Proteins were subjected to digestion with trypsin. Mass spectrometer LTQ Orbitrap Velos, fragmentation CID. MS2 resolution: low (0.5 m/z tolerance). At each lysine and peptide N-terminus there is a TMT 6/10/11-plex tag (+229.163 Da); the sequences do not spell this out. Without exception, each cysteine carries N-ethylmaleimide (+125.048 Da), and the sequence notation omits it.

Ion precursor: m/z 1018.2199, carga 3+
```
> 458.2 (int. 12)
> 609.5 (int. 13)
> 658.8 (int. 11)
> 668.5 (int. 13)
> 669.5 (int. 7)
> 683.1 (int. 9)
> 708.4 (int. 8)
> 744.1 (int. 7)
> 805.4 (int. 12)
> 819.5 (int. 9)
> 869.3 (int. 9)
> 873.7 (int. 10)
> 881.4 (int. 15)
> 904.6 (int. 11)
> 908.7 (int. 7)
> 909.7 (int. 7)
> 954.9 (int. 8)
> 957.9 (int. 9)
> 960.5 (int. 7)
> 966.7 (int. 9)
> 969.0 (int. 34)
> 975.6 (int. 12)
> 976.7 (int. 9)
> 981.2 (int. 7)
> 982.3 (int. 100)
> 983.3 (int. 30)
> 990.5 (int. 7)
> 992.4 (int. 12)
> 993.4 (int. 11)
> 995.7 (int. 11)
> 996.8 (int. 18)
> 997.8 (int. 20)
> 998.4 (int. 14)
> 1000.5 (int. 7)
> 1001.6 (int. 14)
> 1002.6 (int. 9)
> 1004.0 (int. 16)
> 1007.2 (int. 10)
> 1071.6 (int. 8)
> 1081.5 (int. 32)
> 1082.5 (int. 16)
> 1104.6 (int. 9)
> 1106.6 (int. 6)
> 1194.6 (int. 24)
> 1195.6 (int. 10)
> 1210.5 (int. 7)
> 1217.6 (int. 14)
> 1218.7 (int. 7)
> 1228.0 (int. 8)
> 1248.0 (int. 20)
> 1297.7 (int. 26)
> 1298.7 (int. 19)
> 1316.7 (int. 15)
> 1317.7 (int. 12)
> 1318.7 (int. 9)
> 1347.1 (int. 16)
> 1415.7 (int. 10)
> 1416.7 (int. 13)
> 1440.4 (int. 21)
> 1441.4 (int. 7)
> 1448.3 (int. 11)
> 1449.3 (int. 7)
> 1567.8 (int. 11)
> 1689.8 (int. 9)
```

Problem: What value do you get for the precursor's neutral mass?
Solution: In daltons, 3051.638, from (m/z − 1.00728) × 3.

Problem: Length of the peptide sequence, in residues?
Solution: The peptide is 28 residues long.

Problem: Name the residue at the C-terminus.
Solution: Arginine, symbol R.

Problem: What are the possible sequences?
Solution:
1) EVPISNGSGFVVASDGLIVTNAHVVADR, probability 99%

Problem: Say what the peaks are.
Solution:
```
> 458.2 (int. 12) b2
> 609.5 (int. 13) ?
> 658.8 (int. 11) b11 2+
> 668.5 (int. 13) b4
> 669.5 (int. 7) b4 isotope
> 683.1 (int. 9) y13 2+
> 708.4 (int. 8) b12 2+
> 744.1 (int. 7) ?
> 805.4 (int. 12) ?
> 819.5 (int. 9) y16 2+
> 869.3 (int. 9) b6 or y17 2+
> 873.7 (int. 10) b16 2+
> 881.4 (int. 15) y8
> 904.6 (int. 11) ?
> 908.7 (int. 7) ?
> 909.7 (int. 7) y18-H2O 2+
> 954.9 (int. 8) ?
> 957.9 (int. 9) ?
> 960.5 (int. 7) ?
> 966.7 (int. 9) ?
> 969.0 (int. 34) ?
> 975.6 (int. 12) ?
> 976.7 (int. 9) ?
> 981.2 (int. 7) ?
> 982.3 (int. 100) y9
> 983.3 (int. 30) y9 isotope
> 990.5 (int. 7) ?
> 992.4 (int. 12) y19 2+
> 993.4 (int. 11) ?
> 995.7 (int. 11) ?
> 996.8 (int. 18) ?
> 997.8 (int. 20) ?
> 998.4 (int. 14) ?
> 1000.5 (int. 7) ?
> 1001.6 (int. 14) ?
> 1002.6 (int. 9) ?
> 1004.0 (int. 16) ?
> 1007.2 (int. 10) ?
> 1071.6 (int. 8) ?
> 1081.5 (int. 32) y10
> 1082.5 (int. 16) y10 isotope
> 1104.6 (int. 9) ?
> 1106.6 (int. 6) ?
> 1194.6 (int. 24) y11
> 1195.6 (int. 10) y11 isotope
> 1210.5 (int. 7) ?
> 1217.6 (int. 14) b10
> 1218.7 (int. 7) b10 isotope
> 1228.0 (int. 8) ?
> 1248.0 (int. 20) b23 2+
> 1297.7 (int. 26) ?
> 1298.7 (int. 19) ?
> 1316.7 (int. 15) b11
> 1317.7 (int. 12) b11 isotope
> 1318.7 (int. 9) ?
> 1347.1 (int. 16) ?
> 1415.7 (int. 10) b12
> 1416.7 (int. 13) ?
> 1440.4 (int. 21) ?
> 1441.4 (int. 7) ?
> 1448.3 (int. 11) ?
> 1449.3 (int. 7) ?
> 1567.8 (int. 11) ?
> 1689.8 (int. 9) ?
```

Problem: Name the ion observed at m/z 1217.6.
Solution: The signal at m/z 1217.6 is annotated b10: the first 10 residues (EVPISNGSGF), charge 1+.

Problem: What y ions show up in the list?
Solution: y8, y9, y10, y11, y13, y16 and y19.

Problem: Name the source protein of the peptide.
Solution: Serine protease HTRA2, mitochondrial (Htra2, Q9JIY5), residues 176 to 203.

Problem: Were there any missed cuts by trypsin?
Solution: No missed cleavages.